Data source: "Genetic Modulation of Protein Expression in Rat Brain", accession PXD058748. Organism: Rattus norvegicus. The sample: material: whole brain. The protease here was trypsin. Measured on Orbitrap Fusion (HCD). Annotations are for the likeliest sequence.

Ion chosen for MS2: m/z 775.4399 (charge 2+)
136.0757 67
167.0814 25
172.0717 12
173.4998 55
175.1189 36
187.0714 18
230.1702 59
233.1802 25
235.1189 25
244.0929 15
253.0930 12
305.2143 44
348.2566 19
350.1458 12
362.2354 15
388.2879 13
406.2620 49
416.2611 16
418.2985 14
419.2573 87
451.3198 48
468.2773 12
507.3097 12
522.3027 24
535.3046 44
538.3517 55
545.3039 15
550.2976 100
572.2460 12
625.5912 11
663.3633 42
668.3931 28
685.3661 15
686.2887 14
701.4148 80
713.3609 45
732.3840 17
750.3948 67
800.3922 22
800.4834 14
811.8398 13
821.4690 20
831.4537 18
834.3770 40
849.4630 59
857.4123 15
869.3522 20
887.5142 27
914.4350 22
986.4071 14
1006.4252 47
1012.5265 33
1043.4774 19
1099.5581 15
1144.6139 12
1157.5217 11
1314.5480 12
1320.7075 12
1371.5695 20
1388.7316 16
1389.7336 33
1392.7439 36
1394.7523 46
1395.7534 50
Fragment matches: y1 +K(tmtpro) at 451.3198; y2 +S at 538.3517; y3 +Y at 701.4148; y4 +V at 800.4834; y5 +S at 887.5142; y7 +EQ at 1144.6139; b1 +(tmtpro)-T at 406.2620; b2 +E at 535.3046; b3 +Q at 663.3633; b4 +S at 750.3948; b5 +V at 849.4630; b6 +Y at 1012.5265; b7 +S at 1099.5581; b4-H2O at 732.3840; b5-H2O at 831.4537; a2 at 507.3097; a5 at 821.4690; Imm-Y at 136.0757; whole tag at 305.2143
First choice: (tmtpro)-TEQSVYSK(tmtpro)
Assignment confidence: high, 99%
Alternative assignments: none
Mods: a TMTpro tag on the N-terminus and a TMTpro tag on K8
Calculated mass: 1548.8645 Da
Intensity explained: 38%
Bond coverage: 7 of 7
Taxon: Rattus norvegicus